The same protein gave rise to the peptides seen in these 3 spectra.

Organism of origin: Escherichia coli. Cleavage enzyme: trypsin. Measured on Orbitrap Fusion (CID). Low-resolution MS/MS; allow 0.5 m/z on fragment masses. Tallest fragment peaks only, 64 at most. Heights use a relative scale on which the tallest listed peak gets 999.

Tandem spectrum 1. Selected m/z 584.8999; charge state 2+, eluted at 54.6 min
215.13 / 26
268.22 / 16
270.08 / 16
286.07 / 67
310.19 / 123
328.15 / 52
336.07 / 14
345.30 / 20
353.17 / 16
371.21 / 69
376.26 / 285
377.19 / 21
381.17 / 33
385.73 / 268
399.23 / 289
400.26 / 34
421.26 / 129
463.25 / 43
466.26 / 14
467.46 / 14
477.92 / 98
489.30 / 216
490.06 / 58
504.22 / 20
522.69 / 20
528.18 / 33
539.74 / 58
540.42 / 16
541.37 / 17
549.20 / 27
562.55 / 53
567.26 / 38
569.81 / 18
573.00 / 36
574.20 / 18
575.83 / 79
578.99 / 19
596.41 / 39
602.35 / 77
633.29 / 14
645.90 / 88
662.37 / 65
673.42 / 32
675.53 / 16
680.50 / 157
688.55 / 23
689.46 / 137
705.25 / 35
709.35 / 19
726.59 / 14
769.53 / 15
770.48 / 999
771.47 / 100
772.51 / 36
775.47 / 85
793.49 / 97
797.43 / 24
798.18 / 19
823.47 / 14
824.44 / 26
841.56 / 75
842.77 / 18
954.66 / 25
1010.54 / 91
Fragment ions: 376.26 -> y1 | 489.30 -> y2 | 602.35 -> y3 | 673.42 -> y4 | 770.48 -> y5 | 385.73 -> y5 2+ | 841.56 -> y6 | 421.26 -> y6 2+ | 954.66 -> y7 | 477.92 -> y7 2+ | 215.13 -> b2 | 328.15 -> b3 | 399.23 -> b4 | 567.26 -> b6 | 680.50 -> b7 | 793.49 -> b8 | 824.44 -> y6-NH3 | 310.19 -> b3-H2O | 381.17 -> b4-H2O | 662.37 -> b7-H2O | 775.47 -> b8-H2O | 371.21 -> a4 | 575.83 -> parent-H2O 2+ | 377.19 -> y1 iso1 | 400.26 -> b4 iso1 | 771.47 -> y5 iso1
Candidate: LTIAPALLK[TMT6plex]
Estimated confidence: confident, 99%

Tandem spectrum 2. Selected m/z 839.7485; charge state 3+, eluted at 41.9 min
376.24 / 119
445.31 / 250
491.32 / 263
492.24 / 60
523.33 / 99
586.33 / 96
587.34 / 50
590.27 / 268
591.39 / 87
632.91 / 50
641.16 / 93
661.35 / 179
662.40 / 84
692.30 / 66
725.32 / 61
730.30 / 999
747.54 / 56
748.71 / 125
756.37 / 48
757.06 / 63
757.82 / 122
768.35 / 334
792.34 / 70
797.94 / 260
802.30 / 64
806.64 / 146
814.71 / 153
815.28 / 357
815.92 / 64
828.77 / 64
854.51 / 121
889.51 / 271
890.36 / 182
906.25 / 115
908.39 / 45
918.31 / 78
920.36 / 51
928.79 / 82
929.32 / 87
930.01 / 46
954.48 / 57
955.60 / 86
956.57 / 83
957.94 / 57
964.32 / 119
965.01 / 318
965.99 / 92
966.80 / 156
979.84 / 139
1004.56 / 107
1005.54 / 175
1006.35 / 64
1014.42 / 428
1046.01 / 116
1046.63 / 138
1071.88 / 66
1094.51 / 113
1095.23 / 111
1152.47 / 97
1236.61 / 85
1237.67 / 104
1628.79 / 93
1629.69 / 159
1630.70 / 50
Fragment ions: 376.24 -> y1 | 491.32 -> y2 | 590.27 -> y3 | 661.35 -> y4 | 889.51 -> y6 | 445.31 -> y6 2+ | 1004.56 -> y7 | 692.30 -> y10 2+ | 756.37 -> y11 2+ | 906.25 -> y13 2+ | 979.84 -> y14 2+ | 725.32 -> y16 3+ | 1152.47 -> y17 2+ | 768.35 -> y17 3+ | 757.82 -> b12 2+ | 1628.79 -> b13 | 815.28 -> b13 2+ | 929.32 -> b15 2+ | 964.32 -> b16 2+ | 1014.42 -> b17 2+ | 747.54 -> y11-H2O 2+ | 854.51 -> b14-H2O 2+ | 955.60 -> b16-H2O 2+ | 492.24 -> y2 iso1 | 591.39 -> y3 iso1 | 662.40 -> y4 iso1 | 890.36 -> y6 iso1
Candidate: ITESEFLWQHNQDPMAVDK[TMT6plex]
Estimated confidence: confident, 99%

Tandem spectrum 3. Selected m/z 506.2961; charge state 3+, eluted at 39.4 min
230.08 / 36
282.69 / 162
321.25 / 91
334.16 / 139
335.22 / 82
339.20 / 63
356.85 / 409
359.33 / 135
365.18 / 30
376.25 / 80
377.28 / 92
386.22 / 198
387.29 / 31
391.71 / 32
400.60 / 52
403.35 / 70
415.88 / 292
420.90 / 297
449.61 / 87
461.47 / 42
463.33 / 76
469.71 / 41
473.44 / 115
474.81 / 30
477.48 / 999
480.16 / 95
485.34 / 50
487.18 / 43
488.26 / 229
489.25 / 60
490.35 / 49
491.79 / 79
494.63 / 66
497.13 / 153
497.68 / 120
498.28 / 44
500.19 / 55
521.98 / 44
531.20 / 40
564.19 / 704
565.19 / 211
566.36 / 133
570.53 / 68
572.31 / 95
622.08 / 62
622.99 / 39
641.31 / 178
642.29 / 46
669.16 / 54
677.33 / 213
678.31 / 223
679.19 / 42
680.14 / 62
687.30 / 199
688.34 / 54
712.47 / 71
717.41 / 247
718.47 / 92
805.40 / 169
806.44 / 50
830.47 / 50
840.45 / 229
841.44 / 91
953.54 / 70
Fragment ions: 564.19 -> y4 | 282.69 -> y4 2+ | 677.33 -> y5 | 339.20 -> y5 2+ | 805.40 -> y6 | 403.35 -> y6 2+ | 531.20 -> y9 2+ | 641.31 -> b4 | 712.47 -> b5 | 356.85 -> b5 2+ | 840.45 -> b6 | 420.90 -> b6 2+ | 953.54 -> b7 | 477.48 -> b7 2+ | 565.19 -> y4 iso1 | 642.29 -> b4 iso1 | 806.44 -> y6 iso1 | 841.44 -> b6 iso1
Candidate: [TMT6plex]-ILNAAQIPEYR
Estimated confidence: confident, 99%

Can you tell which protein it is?
Transaldolase B (talB, P0A871).

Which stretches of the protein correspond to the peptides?
ILNAAQIPEYR (39-49), LTIAPALLK (242-250), ITESEFLWQHNQDPMAVDK (276-294).

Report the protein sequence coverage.
39 of the 317 residues, or 12%.